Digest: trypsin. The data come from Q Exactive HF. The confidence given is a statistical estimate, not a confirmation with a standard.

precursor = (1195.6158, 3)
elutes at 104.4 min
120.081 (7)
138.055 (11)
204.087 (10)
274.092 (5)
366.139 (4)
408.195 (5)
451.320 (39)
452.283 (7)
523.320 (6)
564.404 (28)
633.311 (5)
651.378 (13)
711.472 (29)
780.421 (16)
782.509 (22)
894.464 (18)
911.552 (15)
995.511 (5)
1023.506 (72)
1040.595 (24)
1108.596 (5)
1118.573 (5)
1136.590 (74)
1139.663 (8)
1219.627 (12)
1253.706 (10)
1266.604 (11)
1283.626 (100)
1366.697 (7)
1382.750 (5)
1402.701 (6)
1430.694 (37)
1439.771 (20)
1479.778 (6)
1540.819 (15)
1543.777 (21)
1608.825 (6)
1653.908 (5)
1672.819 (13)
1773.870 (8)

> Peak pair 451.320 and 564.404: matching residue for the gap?
A gap of 113.084 fits leucine or isoleucine (L/I), residue mass 113.084.

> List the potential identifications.
(tmtpro)-FAQENELM(ox)FLETSALTGENVEEAFLK(tmtpro) (confidence 99%)

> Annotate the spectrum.
1283.626,b8
1136.590,b7
1023.506,b6
451.320,y1
1430.694,b9
711.472,y3
564.404,y2
1040.595,y6
782.509,y4
1543.777,b10
1439.771,y10
894.464,b5
780.421,b4
911.552,y5
1540.819,y11
1672.819,b11
651.378,b3
1219.627,b8-CH4SO
1266.604,b8-NH3
1253.706,y8
1139.663,y7
1773.870,b12
120.081,imm(F)
1366.697,b9-CH4SO
452.283,b1
1608.825,b11-CH4SO
1402.701,a9
523.320,b2
1479.778,b10-CH4SO
1653.908,y12
1118.573,b7-H2O
1382.750,y9
408.195,internal LM(ox)F
995.511,a6
1108.596,a7

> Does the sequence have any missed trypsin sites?
Zero missed sites.

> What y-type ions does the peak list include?
y1, y2, y3, y4, y5, y6, y7, y8, y9, y10, y11 and y12.

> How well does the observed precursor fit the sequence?
The m/z calculates to 1195.6157, so the error is +0.1 ppm.